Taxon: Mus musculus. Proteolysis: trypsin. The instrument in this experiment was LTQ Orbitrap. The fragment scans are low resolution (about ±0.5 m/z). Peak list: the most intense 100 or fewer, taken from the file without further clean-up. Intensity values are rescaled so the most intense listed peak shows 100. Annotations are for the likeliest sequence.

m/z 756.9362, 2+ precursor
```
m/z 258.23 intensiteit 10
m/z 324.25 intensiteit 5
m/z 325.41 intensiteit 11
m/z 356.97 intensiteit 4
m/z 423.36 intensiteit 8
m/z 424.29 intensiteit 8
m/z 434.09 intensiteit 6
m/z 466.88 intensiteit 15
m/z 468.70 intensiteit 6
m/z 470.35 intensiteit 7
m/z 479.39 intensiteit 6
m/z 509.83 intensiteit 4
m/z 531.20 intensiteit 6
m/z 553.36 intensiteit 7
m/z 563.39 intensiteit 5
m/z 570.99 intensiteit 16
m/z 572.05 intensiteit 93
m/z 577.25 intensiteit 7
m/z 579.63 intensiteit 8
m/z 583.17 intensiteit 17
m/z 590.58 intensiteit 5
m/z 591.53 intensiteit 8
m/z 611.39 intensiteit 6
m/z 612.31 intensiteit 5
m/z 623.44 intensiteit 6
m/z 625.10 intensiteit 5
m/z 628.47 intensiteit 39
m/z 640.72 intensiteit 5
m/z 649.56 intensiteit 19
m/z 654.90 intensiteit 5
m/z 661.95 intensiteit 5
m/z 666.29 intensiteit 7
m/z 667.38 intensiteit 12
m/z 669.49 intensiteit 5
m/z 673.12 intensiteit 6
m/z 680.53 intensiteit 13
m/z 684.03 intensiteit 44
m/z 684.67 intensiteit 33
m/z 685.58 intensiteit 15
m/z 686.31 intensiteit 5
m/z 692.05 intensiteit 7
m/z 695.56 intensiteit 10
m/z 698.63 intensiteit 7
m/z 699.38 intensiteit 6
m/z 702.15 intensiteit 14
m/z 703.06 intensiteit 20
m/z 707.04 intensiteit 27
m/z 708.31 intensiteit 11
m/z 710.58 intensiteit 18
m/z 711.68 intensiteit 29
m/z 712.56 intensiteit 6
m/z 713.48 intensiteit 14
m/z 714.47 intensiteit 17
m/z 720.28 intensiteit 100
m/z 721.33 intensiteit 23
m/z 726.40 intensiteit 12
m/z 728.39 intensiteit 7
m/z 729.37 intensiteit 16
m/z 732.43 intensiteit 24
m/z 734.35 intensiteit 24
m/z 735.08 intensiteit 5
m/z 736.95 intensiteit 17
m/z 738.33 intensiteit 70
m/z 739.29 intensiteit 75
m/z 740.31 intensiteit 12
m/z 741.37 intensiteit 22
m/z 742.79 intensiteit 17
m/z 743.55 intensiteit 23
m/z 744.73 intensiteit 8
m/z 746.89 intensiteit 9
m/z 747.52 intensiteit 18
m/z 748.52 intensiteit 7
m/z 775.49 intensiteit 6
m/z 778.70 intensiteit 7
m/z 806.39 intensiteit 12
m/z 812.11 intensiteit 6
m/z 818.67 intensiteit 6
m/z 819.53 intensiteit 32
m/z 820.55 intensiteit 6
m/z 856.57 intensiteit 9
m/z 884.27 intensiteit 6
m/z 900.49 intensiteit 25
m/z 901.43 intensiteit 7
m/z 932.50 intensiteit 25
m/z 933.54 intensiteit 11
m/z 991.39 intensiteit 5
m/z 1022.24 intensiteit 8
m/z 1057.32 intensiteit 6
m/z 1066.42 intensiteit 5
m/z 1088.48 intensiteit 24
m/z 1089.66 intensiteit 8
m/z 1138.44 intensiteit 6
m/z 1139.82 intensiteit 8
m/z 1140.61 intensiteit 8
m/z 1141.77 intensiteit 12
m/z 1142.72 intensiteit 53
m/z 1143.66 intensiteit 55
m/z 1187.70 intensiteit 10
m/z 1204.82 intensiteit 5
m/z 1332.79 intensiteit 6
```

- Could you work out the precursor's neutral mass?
  Evaluating 2 × (m/z − 1.00728) gives 1511.858 Da.

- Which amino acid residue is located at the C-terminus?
  R, arginine.

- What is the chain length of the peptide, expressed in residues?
  The peptide is 13 residues long.

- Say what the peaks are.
  y5 at 720.28, y9++ at 572.05, y9 at 1142.72, y10++ at 628.47, y6 at 819.53, y7 at 932.50, y5 isotope at 721.33, y4 at 583.17, y7++ at 466.88, y12++ at 713.48, y7 isotope at 933.54, b3 at 258.23, y3 at 423.36, a6 at 553.36, b12 at 1332.79, b8-H2O at 775.49, y6 isotope at 820.55, b6-H2O at 563.39

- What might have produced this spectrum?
    SGILPILVHC[Carbamidomethyl]LER[Label:13C(6)]	confident, 99%

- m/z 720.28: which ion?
  The signal at m/z 720.28 is annotated y5: the last 5 residues (HCLER), charge 1+.

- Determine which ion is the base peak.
  m/z: 720.28 | Ion: y5 | Description: the last 5 residues (HCLER), charge 1+